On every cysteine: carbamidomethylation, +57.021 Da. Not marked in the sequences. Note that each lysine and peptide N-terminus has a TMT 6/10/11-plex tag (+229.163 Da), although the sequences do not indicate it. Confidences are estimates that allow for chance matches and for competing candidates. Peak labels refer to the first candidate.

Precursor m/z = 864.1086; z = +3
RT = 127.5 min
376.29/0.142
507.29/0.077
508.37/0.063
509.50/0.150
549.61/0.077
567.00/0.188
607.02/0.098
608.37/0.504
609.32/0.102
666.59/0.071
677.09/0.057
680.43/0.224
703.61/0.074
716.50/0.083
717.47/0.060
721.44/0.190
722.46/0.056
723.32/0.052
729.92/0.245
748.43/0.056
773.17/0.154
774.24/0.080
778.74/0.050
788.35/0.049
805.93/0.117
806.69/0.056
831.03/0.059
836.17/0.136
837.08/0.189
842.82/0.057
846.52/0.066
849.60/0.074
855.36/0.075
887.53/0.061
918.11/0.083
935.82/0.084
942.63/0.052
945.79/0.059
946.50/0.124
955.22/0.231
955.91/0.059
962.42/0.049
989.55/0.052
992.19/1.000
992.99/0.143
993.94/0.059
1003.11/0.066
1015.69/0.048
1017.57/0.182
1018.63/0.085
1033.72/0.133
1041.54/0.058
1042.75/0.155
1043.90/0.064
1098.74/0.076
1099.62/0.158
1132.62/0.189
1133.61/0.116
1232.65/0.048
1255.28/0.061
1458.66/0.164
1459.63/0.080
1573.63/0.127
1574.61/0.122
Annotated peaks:
  376.29 y1+ +K
  507.29 y2+ +M
  608.37 y3+ +T
  721.44 y4+ +I
  849.60 y5+ +Q
  1017.57 y7+ +PA
  509.50 y7++
  1132.62 y8+ +D
  567.00 y8++
  680.43 b9++
  1458.66 b10+ +V
  729.92 b10++
  1573.63 b11+ +D
  836.17 b12++ +P
  935.82 b14++ +AQ
  992.19 b15++ +I
  1042.75 b16++ +T
  1033.72 b16-H2O++
  609.32 y3+ isotope
  722.46 y4+ isotope
  1018.63 y7+ isotope
  1133.61 y8+ isotope
  1459.63 b10+ isotope
  1574.61 b11+ isotope
Match: LCYGLNM[Oxidation]DFVDPAQITMK
Confidence: almost certain, 99%
Calculated monoisotopic mass: 2589.3047 Da; Error: -0.3 ppm; Matched intensity: 59%; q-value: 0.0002; From protein: Ribonucleoside-diphosphate reductase large subunit (RRM1, P23921); Precursor neutral mass: 2589.304 Da; Order not shown by the fragments: L1-F9

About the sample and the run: The origin of the sample is Homo sapiens. Sample details: fraction: 17. Cleavage enzyme: trypsin. The measurements used Orbitrap Fusion Lumos as the mass spectrometer and CID for fragmentation. Fragments were measured at unit resolution, so match them within 0.5 m/z.